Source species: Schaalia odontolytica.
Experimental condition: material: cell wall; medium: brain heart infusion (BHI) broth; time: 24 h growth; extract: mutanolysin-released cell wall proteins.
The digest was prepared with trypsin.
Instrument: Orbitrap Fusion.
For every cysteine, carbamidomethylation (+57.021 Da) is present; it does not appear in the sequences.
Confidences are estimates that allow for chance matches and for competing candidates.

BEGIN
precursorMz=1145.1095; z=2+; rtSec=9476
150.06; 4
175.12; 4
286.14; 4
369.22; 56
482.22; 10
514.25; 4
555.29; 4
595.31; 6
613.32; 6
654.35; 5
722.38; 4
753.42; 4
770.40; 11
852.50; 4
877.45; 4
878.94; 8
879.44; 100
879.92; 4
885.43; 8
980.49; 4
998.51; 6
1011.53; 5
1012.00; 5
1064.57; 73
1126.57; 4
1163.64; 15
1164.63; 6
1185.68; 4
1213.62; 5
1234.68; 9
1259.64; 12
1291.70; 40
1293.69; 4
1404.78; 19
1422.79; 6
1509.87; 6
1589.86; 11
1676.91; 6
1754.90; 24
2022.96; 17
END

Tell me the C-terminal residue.
Arginine, symbol R.

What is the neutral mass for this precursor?
2288.204 Da. Working: subtract the proton mass 1.00728 from the m/z, then multiply by 2.

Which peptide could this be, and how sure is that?
EGVVDLSGQLGAVPDVVVADPPR (99%)

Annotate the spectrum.
m/z 1064.57: y10
m/z 369.22: y3
m/z 1291.70: y13
m/z 1404.78: y14
m/z 1163.64: y11
m/z 1589.86: y16
m/z 482.22: b5-H2O
m/z 1234.68: y12
m/z 885.43: b9
m/z 1676.91: y17
m/z 613.32: b6
m/z 998.51: b10
m/z 595.31: b6-H2O
m/z 654.35: y6
m/z 753.42: y7
m/z 980.49: b10-H2O
m/z 852.50: y8
m/z 286.14: b3
m/z 1126.57: b12
m/z 175.12: y1
m/z 555.29: y5

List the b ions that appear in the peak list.
b3, b6, b9, b10 and b12.